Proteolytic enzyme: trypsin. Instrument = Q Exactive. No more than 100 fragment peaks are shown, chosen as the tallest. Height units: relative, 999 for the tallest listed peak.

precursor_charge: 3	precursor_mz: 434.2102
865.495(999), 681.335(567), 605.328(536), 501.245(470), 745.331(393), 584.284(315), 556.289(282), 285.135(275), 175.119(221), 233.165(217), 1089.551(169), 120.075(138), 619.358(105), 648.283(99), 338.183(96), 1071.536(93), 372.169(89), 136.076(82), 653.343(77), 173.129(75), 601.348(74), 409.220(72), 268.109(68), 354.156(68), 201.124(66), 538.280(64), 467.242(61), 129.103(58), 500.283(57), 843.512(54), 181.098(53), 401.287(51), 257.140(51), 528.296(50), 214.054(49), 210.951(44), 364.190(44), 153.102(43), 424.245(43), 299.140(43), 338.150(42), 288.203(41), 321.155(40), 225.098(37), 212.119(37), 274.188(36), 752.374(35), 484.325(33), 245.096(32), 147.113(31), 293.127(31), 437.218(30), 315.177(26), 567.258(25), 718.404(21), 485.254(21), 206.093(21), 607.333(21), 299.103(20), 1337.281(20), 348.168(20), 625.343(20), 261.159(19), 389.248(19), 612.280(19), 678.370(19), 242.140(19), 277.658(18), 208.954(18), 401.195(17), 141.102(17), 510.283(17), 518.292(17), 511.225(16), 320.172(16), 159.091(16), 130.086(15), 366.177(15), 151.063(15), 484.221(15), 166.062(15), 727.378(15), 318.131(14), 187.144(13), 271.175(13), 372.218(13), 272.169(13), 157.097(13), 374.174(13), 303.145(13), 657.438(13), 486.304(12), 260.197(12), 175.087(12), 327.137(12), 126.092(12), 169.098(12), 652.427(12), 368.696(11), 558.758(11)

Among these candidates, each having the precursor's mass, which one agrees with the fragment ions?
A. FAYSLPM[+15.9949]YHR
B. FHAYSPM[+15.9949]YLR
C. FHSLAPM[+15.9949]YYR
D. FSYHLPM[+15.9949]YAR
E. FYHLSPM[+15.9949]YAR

Option C. Matched b and y ions by option: 1 for A, 3 for B, 10 for C, 2 for D and 2 for E.

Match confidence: 0.99
Marked peaks:
Imm-Y: 136.076
y1: 175.119
a2: 257.140
b2: 285.135
y2-18: 320.172
y2-17: 321.155
y2: 338.183
b3-18: 354.156
b3: 372.169
internal-HSLA: 409.220
b4-18: 467.242
y3-17: 484.221
b4: 485.254
y3: 501.245
a5: 528.296
b5-18: 538.280
b5: 556.289
y4-64: 584.284
a6: 625.343
y4: 648.283
b6: 653.343
y5-64: 681.335
y5: 745.331
y6-64: 752.374
y9-64: 1089.551